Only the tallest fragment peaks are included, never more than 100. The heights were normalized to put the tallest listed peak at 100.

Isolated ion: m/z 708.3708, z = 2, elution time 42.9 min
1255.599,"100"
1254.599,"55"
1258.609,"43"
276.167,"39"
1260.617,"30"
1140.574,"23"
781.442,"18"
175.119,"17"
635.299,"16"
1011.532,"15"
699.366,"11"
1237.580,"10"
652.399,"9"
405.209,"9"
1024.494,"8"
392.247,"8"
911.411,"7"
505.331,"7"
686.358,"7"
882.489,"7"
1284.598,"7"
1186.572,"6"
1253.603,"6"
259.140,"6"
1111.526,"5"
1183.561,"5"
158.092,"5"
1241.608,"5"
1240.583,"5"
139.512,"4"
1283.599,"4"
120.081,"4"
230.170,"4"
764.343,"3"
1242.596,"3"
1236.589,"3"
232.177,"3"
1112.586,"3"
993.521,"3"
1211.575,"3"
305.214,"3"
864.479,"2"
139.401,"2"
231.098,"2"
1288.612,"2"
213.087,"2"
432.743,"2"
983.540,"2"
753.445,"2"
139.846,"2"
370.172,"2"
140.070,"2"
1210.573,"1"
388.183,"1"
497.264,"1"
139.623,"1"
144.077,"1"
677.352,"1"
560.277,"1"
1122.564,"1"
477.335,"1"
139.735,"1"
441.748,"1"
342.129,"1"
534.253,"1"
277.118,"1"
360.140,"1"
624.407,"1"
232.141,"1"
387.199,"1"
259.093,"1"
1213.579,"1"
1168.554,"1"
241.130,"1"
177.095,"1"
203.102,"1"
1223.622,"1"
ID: (+304.21)-SLFETEETR (confidence 99%)
Modified residues: a TMTpro tag on the N-terminus | Calculated monoisotopic mass: 1414.7265 Da | Matched intensity: 41% | Protein match: Lysine--tRNA ligase (Kars1, Q99MN1) | Termini: one end was not made by the enzyme | Order taken from the database: none
Explained peaks:
  120.08 imm. F
  158.09 y1-17
  175.12 y1
  259.14 y2-17
  276.17 y2
  305.21 cleaved tag
  342.13 int ETE-18
  360.14 int ETE
  387.20 y3-18
  388.18 y3-17
  392.25 b1
  405.21 y3
  477.34 a2
  505.33 b2
  534.25 y4
  624.41 a3
  635.30 y5
  652.40 b3
  699.37 precursor-18^2
  753.45 a4
  764.34 y6
  781.44 b4
  864.48 b5-18
  882.49 b5
  911.41 y7
  983.54 a6
  993.52 b6-18
  1011.53 b6
  1024.49 y8
  1112.59 a7
  1122.56 b7-18
  1140.57 b7
  1223.62 b8-18

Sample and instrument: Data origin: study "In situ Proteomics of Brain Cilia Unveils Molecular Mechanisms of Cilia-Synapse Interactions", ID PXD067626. Species: Mus musculus. The sample: extract: streptavidin-enriched biotinylated proteins; fraction: fraction 3. Digestion: trypsin. Ions fragmented via HCD.